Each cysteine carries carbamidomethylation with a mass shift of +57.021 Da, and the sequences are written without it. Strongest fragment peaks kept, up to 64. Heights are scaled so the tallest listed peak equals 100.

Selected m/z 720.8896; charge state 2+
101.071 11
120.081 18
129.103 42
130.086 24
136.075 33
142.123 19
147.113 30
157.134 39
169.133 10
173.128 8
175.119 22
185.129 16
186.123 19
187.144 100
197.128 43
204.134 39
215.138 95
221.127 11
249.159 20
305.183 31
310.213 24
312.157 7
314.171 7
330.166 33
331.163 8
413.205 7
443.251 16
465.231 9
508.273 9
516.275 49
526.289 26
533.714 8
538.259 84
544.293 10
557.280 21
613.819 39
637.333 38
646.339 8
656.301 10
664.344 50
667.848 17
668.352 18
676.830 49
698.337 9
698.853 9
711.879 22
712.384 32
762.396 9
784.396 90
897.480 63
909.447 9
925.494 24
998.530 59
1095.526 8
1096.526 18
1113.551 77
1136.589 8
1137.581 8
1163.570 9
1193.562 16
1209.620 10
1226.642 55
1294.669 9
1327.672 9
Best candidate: unidentified
Precursor neutral mass: 1439.765 Da

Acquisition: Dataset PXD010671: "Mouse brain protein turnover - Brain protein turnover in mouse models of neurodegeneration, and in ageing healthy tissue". Sample species: Mus musculus. Sample details: medium: heavy lysine (13C6-lysine) diet. The digesting enzyme was trypsin. The instrument was Q Exactive, and the fragmentation method was HCD.